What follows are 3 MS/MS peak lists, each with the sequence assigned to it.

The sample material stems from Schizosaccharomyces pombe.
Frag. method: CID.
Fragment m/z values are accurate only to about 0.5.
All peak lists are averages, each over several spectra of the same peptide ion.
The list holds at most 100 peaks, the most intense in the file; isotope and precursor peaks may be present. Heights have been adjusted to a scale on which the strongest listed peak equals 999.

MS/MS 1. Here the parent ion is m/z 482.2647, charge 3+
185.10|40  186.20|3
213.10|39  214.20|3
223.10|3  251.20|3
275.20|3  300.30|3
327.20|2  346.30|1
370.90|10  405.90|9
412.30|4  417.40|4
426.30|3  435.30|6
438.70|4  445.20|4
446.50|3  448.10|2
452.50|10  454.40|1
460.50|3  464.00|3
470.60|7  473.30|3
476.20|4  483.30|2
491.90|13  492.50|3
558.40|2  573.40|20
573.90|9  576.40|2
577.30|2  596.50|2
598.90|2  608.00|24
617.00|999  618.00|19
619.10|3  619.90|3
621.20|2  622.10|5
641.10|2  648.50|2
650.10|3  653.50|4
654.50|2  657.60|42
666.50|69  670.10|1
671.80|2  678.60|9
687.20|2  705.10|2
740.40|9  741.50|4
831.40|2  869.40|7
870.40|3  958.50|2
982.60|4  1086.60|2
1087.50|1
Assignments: 617.00 y12^2+, 666.50 y13^2+, 657.60 y13-18^2+, 185.10 a2, 213.10 b2, 608.00 y12-18^2+
Top hit: IVSYIESGIAHGAK (confidence 0.90)
Calculated monoisotopic mass: 1443.7722 Da
Source protein: Putative aldehyde dehydrogenase-like protein C9E9.09c (SPAC9E9.09c, O14293)

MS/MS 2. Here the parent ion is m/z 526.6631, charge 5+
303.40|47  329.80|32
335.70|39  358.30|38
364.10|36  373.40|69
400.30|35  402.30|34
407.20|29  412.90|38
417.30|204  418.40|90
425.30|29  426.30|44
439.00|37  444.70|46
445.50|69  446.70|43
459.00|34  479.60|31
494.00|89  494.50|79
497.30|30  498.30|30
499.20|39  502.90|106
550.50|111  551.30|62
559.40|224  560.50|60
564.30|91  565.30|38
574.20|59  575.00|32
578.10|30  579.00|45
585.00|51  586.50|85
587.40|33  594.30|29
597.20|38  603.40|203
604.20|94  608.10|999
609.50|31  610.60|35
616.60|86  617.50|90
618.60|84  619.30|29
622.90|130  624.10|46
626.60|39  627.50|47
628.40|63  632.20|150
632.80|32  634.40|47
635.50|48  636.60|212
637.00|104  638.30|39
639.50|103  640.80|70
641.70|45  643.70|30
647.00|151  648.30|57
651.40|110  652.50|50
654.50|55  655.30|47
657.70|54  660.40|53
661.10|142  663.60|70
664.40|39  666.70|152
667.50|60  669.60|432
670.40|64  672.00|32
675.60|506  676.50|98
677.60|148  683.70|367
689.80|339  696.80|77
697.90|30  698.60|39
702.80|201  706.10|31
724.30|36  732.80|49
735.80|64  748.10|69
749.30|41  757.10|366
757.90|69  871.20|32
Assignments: 675.60 y12^2+, 669.60 b13^2+ or y18^3+, 757.10 y13^2+, 689.80 b20^3+, 559.40 b11^2+, 417.30 y3, 647.00 y11^2+, 622.90 b18^3+, 651.40 y5, 502.90 b10^2+, 564.30 y4, 652.50 y5 isotope, 426.30 b4, 565.30 y4 isotope
Top hit: SNSHVVAGHDLYGGSDRLLSFNQR (confidence 0.99)
Calculated monoisotopic mass: 2628.2793 Da
Source protein: Cystathionine beta-lyase (str3, O94350)

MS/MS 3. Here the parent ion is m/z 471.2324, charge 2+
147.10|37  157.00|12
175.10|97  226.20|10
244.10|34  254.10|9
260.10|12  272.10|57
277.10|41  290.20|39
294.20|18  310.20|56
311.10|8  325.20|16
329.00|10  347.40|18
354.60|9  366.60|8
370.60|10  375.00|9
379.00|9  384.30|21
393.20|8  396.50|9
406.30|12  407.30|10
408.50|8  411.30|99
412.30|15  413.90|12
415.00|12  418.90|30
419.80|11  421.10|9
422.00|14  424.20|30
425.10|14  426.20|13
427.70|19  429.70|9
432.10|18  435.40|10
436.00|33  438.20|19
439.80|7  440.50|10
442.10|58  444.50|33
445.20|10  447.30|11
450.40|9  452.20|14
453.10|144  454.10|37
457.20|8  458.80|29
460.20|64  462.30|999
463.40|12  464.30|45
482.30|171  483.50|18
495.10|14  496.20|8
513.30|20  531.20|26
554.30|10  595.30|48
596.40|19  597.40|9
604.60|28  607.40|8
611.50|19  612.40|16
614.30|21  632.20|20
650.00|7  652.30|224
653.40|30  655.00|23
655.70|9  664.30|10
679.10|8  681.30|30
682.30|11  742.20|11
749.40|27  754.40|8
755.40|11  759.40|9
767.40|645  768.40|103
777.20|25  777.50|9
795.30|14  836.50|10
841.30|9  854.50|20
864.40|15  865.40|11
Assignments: 462.30 p-18^2+, 767.40 y7, 652.30 y6, 482.30 y4, 768.40 y7 isotope, 411.30 y3, 175.10 b2, 460.20 b5, 272.10 b3-18, 310.20 y2, 595.30 y5, 464.30 y4-18, 290.20 b3, 653.40 y6 isotope, 749.40 y7-18, 531.20 b6, 614.30 b7-18, 384.30 y7^2+, 596.40 y5 isotope, 412.30 y3 isotope
Top hit: SSDGLATYK (confidence 0.99)
Calculated monoisotopic mass: 940.4502 Da
Source protein: General negative regulator of transcription subunit 1 (not1, P87112)